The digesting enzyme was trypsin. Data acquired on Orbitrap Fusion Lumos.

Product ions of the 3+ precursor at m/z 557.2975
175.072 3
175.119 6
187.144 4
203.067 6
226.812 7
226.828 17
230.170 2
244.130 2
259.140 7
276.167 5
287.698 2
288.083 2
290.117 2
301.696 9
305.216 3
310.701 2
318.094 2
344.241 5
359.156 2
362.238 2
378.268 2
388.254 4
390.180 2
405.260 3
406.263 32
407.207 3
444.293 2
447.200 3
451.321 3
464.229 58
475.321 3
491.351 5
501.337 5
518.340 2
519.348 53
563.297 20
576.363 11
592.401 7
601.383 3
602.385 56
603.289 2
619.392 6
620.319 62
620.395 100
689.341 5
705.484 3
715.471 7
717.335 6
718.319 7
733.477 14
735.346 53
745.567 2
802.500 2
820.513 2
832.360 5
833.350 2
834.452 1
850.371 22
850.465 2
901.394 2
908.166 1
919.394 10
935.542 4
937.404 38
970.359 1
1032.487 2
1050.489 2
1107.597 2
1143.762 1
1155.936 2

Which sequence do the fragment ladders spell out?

Precursor m/z = 557.2975, charge = 3+, neutral mass = 1668.871 Da.

y series from the C-terminal end, starting value H2O + H+ (19.018):
y1 175.119: +156.101 = R
y2 276.167: +101.048 = T
y3 407.207: +131.040 = M
y4 464.229: +57.022 = G
y5 563.297: +99.068 = V
y6 620.319: +57.022 = G
y7 735.346: +115.027 = possibly D
y8 850.371: +115.025 = D
y9 937.404: +87.033 = S
y10 1050.489: +113.085 = L/I
Whole peptide (MH+) minus the last y ion: 619.39 = unidentified residues

We read the b series from the N-terminus, starting from a proton (1.007):
b1 406.263: +405.256 = T with the terminal +304.21
b2 519.348: +113.085 = L/I
b3 620.395: +101.047 = T
b4 733.477: +113.082 = L/I
b5 820.513: +87.036 = S
b6 935.542: +115.029 = D
b8 1107.597: +172.055 = a gap consistent with D + G

That gives (+304.21)-TLTLSD[115.027]GVGMTR; these steps do not settle the rest. L is written for L/I.

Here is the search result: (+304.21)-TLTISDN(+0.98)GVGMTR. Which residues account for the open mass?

- N(+0.98): calculated 115.027, observed 115.027
Whole peptide: calculated 1668.868 Da, measured 1668.871.

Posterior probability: 99%
Identified fragments: 175.07 is SD-CO internal, 175.12 is y1, 203.07 is SD internal, 259.14 is y2-NH3, 276.17 is y2, 288.08 is DN(+0.98)G internal, 290.12 is GMT internal, 305.22 is whole tag, 318.09 is SDN(+0.98) internal, 378.27 is a1, 390.18 is y3-NH3, 406.26 is b1, 407.21 is y3, 447.20 is y4-NH3, 464.23 is y4, 491.35 is a2, 501.34 is b2-H2O, 519.35 is b2, 563.30 is y5, 592.40 is a3, 602.39 is b3-H2O, 603.29 is y6-NH3, 620.32 is y6, 620.40 is b3, 705.48 is a4, 715.47 is b4-H2O, 717.34 is y7-H2O, 718.32 is y7-NH3, 733.48 is b4, 735.35 is y7, 802.50 is b5-H2O, 820.51 is b5, 832.36 is y8-H2O, 833.35 is y8-NH3, 850.37 is y8, 919.39 is y9-H2O, 935.54 is b6, 937.40 is y9, 1032.49 is y10-H2O, 1050.49 is y10, 1107.60 is b8